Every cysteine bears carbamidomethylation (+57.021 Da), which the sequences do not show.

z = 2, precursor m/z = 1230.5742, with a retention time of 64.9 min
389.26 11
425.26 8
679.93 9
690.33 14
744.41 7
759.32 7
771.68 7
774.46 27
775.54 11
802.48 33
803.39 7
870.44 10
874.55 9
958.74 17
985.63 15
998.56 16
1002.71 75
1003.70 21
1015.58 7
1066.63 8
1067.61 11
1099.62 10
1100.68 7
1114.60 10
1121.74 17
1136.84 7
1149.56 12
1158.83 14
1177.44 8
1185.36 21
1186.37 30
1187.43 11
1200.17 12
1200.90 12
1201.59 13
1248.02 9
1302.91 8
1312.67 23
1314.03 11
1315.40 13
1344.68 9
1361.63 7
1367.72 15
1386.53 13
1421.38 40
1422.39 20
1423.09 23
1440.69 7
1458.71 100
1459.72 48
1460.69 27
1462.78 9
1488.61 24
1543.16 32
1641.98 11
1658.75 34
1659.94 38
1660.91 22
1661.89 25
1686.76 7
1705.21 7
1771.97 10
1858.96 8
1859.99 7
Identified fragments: 425.26 = b3-NH3, 774.46 = a6, 802.48 = b6, 803.39 = b6 13C, 874.55 = y8, 985.63 = y9-NH3, 998.56 = b8, 1002.71 = y9, 1003.70 = y9 13C, 1099.62 = y10-H2O, 1158.83 = b9, 1302.91 = y12, 1440.69 = b12-H2O, 1458.71 = b12, 1459.72 = b12 13C, 1462.78 = y13, 1658.75 = y15, 1659.94 = y15 13C, 1771.97 = y16, 1858.96 = y17, 1859.99 = y17 13C
Candidate: [Formyl]-RQECSIPVCGQDQVTVAMTPR, 35%; none of these, 65%
Precursor neutral mass: 2459.134 Da

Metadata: Sample from Homo sapiens. Experimental condition: material: blood plasma, immunodepleted of 14 abundant proteins. The protein sample was treated with trypsin for digestion. Precursors were fragmented using CID; instrument: LTQ Orbitrap Elite. The fragment scans are low resolution (about ±0.5 m/z).